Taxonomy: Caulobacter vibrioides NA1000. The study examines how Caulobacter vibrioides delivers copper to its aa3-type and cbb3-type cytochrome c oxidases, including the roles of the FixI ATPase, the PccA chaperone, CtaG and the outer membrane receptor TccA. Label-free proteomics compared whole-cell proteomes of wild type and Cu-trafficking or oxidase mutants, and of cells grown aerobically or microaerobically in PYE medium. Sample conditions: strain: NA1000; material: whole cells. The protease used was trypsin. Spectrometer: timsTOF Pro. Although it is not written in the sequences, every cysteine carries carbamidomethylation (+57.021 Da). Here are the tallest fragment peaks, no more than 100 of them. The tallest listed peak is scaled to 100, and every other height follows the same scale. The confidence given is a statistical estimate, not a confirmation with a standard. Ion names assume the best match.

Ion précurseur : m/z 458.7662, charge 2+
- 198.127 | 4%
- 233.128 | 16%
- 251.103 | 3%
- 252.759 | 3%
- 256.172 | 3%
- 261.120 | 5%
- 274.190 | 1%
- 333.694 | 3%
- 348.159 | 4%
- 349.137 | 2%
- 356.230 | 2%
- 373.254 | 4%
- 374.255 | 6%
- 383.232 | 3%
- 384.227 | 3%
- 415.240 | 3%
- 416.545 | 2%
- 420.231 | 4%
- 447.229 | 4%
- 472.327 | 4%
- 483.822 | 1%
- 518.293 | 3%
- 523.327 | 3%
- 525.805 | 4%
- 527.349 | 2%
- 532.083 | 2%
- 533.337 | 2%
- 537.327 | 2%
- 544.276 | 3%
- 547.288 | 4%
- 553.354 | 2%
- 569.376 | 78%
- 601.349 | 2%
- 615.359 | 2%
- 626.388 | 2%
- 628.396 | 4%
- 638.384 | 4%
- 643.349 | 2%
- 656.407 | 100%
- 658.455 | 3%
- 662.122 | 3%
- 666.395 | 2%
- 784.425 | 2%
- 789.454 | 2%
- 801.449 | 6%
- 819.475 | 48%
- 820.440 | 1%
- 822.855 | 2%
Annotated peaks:
274.190: y2
373.254: y3
472.327: y4
569.376: y5
656.407: y6
819.475: y7
261.120: b2
348.159: b3
544.276: b5
643.349: b6
356.230: y3-17
801.449: y7-18
233.128: a2
251.103: int YS
383.232: int SPVV
Putative peptide: PYSPVVVR
P(correct): 99%
Could also be: none close
Modifications: none | Chemical formula: C43H69N11O11 | Mass error: +0.0 ppm | Bond coverage: 6 of 7 | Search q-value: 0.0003 | Protein: Uncharacterized protein (CCNA_00519, A0A0H3C615) | Protein positions: 236-243 | Neutral mass: 915.518 Da